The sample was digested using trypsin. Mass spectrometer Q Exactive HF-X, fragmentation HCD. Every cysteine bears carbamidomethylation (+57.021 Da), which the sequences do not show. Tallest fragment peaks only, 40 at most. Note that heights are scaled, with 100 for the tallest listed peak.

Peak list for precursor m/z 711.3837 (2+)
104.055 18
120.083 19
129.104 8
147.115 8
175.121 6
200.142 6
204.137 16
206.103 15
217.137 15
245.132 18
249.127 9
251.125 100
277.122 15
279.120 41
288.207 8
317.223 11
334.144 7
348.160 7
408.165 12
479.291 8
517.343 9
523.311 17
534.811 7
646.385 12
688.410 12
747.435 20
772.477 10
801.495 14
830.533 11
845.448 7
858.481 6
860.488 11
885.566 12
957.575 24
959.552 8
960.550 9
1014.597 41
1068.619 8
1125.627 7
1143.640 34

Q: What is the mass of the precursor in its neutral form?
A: Computed: 1420.753 Da. Method: (m/z − 1.00728) × 2.

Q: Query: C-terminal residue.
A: K = lysine.

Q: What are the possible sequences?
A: MFEGPLTESILGK (99%)

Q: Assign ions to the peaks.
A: 251.13 is a2, 1014.60 is y10, 279.12 is b2, 1143.64 is y11, 957.58 is y9, 747.44 is y7, 120.08 is immonium F, 104.06 is immonium M, 204.14 is y2, 277.12 is int. FE, 646.39 is y6, 408.17 is b3, 317.22 is y3, 517.34 is y5, 249.13 is int. FE-CO, 479.29 is y9^2+, 129.10 is y1-H2O, 147.12 is y1, 334.14 is int. FEG, 1125.63 is y11-H2O

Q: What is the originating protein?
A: tRNA (guanine-N(1)-)-methyltransferase (trmD, A0A7Z8CY75, Carnobacterium divergens), residues 12 to 24.

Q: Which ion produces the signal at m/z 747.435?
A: m/z 747.435, ion y7, the last 7 residues (TESILGK), charge 1+.

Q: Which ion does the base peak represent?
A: The peak at m/z 251.125 is a2: the first 2 residues (MF), charge 1+, minus CO.